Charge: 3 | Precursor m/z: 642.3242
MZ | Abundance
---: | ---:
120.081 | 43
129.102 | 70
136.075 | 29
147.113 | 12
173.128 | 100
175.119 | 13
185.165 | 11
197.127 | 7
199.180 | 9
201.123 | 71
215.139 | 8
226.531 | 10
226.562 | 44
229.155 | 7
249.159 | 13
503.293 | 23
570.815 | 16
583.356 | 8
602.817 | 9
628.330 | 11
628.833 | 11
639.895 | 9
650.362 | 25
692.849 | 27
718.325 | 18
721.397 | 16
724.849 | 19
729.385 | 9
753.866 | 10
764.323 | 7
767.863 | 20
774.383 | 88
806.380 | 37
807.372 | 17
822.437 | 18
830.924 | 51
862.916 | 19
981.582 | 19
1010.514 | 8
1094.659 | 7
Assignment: SLIYEDIM[Oxidation]EALWNRR (fairly high)
Modifications: oxidation on M8
Calculated mass: 1923.9513 Da
Mass error: -0.3 ppm
Share of listed intensity explained: 51%
Bond coverage: 5 of 14
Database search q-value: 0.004
Protein match: Polymerase/histidinol phosphatase N-terminal domain-containing protein (Ferpe_0423, H9UAM0)
Location: 233-247
Species: Fervidobacterium pennivorans
Precursor neutral mass: 1923.951 Da
Residues the ladder does not order: S1-L2, E5-D6, I7-R14
Interpreted peaks: 175.12 y1; 602.82 y9^2; 724.85 y11^2; 806.38 y12^2; 862.92 y13^2; 201.12 b2; 570.82 y9-CH4SO^2; 692.85 y11-CH4SO^2; 774.38 y12-CH4SO^2; 830.92 y13-CH4SO^2; 173.13 a2; 136.08 imm(Y)

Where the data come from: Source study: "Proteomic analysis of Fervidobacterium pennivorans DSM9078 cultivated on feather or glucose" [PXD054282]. The sample was obtained from Fervidobacterium pennivorans DSM 9078. The protease used was trypsin. Measured on Orbitrap Exploris 480.